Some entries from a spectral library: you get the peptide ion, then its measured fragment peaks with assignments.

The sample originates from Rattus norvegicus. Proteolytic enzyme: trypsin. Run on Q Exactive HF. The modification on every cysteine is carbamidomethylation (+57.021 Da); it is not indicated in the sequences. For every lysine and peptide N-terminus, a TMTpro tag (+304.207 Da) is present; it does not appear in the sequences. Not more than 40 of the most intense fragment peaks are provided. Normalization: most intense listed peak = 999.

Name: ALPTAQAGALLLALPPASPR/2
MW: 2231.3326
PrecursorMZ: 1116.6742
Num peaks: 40
230.170 71
305.214 73 whole tag
348.257 83 a1
376.251 555 b1
445.167 49
461.340 101 a2
489.335 640 b2
527.293 41 y5
564.314 40
607.319 101 y6-NH3
624.346 495 y6
687.436 67 b4
737.430 86 y7
758.467 72 b5
808.467 102 y8
886.531 103 b6
921.551 104 y9
957.568 75 b7
1014.591 70 b8
1034.637 81 y10
1085.627 129 b9
1147.720 77 y11
1198.711 129 b10
1218.757 48 y12
1275.778 198 y13
1311.796 108 b11
1346.815 206 y14
1424.881 72 b12
1474.874 153 y15
1495.917 93 b13
1545.912 129 y16
1609.003 84 b14
1646.961 69 y17
1744.011 999 y18
1857.096 178 y19
1928.131 40
2072.205 231
2076.218 587
2232.340 991 precursor
2344.166 41
Probability: 0.99

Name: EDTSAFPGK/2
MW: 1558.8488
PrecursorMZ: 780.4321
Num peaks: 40
110.071 384
120.081 44 F immonium
136.076 74
230.170 232
232.177 49
233.180 80
305.214 154 whole tag
323.225 484
388.289 62
434.256 106 b1
440.283 129
450.276 43
451.320 192 y1
549.284 211 b2
580.272 127
605.394 866 y3
619.410 81
650.331 74 b3
667.323 48
693.357 107
737.364 165 b4
752.402 130
752.463 190 y4
771.426 43 precursor-H2O^2+
790.390 63 b5-H2O
808.401 389 b5
823.500 61 y5
910.533 55 y6
927.474 163 a6
955.469 550 b6
1011.581 101 y7
1083.621 51
1126.607 63 y8
1147.600 67
1234.628 113
1330.695 55
1384.715 75
1398.717 478
1403.734 675
1559.853 999 precursor
Probability: 0.99

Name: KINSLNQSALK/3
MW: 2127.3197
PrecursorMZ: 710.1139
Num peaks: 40
110.071 120
230.170 155
305.214 89 whole tag
451.320 341 y1
458.235 75
564.404 206 y2
635.441 169 y3
703.934 95 b7^2+
722.473 246 y4
737.516 127 b1
850.531 89 y5
850.600 63 b2
964.573 147 y6
964.643 132 b3
1023.680 80 a4
1051.675 210 b4
1123.687 77
1136.765 143 a5
1164.759 144 b5
1278.802 274 b6
1295.829 84
1378.861 67
1391.813 62 y10
1475.878 94 b8-H2O
1493.892 188 b8
1546.914 113 b9-H2O
1564.930 154 b9
1678.012 87 b10
1807.053 174
1818.087 343
1869.055 60
1874.073 155
1899.163 66
1951.168 96
1955.177 248
1968.190 442
1972.204 999
2030.193 111
2111.297 294
2128.330 578 precursor
Probability: 0.99

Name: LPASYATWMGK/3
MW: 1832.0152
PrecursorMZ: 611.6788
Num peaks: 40
136.076 714 Y immonium
159.092 843 W immonium
170.060 28
173.092 32 AT internal
187.086 29
223.108 28
225.102 27
230.170 58
233.180 29
238.119 31
242.129 26
260.139 75 TW-CO internal
288.134 58 TW internal
290.131 31
305.214 72 whole tag
318.145 56
390.304 69 a1
418.298 582 b1
451.320 157 y1
508.341 999 y2
515.351 32 b2
573.266 29
586.388 229 b3
639.381 665 y3
645.425 26 a4
655.410 509 b4-H2O
673.420 660 b4
790.478 42
808.435 30 y4-NH3
808.489 76 a5
818.473 197 b5-H2O
825.461 141 y4
836.483 272 b5
907.521 240 b6
926.509 58 y5
964.537 47
990.558 390 b7-H2O
1008.568 288 b7
1148.641 54
1176.637 141 b8-H2O
Probability: 0.99